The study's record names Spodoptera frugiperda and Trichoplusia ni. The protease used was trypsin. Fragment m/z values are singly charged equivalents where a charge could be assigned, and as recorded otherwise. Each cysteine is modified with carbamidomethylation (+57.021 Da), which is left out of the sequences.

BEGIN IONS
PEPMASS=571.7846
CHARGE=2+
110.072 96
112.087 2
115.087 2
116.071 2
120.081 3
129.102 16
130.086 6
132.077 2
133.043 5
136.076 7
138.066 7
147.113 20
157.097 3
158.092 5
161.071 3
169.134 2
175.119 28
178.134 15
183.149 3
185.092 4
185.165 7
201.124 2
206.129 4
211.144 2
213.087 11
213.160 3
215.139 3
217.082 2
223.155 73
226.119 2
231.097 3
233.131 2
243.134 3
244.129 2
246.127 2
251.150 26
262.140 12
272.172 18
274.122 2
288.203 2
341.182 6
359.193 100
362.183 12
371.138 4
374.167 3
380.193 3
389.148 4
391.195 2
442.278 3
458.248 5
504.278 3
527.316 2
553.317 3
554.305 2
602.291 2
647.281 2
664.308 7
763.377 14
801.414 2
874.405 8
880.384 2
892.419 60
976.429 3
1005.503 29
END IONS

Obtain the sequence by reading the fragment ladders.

Precursor record: m/z 571.7846 | charge 2+ | neutral mass 1141.555 Da.

With water plus a proton (19.018) as the starting point, the y ladder from the C-terminus reads:
y1 175.119: +156.101 = R
y3 391.195: +216.076 = possibly D + T, or E + S
y4 504.278: +113.083 = L/I
y5 664.308: +160.030 = C(+57.02)
y6 763.377: +99.069 = V
y7 892.419: +129.042 = E
y8 1005.503: +113.084 = L/I
Remainder from the last y ion to MH+: 137.06 = H

b series, read from the N-terminus, starting from a proton (1.007):
b2 251.150: +250.143 = possibly H + L/I
b3 380.193: +129.043 = E

So far the sequence reads HLEVCL(216.076 Da)R, with masses in place of the unread parts. Any L could be I.

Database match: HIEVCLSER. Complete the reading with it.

- SE: calculated 216.075, observed 216.076
Whole peptide: calculated 1141.555 Da, measured 1141.555.

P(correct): 99%
Peaks accounted for: [(110.072, "imm(H)"), (223.155, "a2"), (892.419, "y7"), (1005.503, "y8"), (175.119, "y1"), (251.150, "b2"), (763.377, "y6"), (362.183, "b3-H2O"), (874.405, "y7-H2O"), (664.308, "y5"), (158.092, "y1-NH3"), (133.043, "imm(C(cam))"), (389.148, "int EVC"), (371.138, "int EVC-H2O"), (504.278, "y4"), (243.134, "int IE"), (374.167, "y3-NH3"), (380.193, "b3"), (215.139, "int IE-CO"), (244.129, "y4-NH3²⁺"), (391.195, "y3"), (274.122, "int CL"), (647.281, "y5-NH3"), (112.087, "imm(R-NH3)"), (201.124, "int LS"), (246.127, "int CL-CO"), (217.082, "int SE")]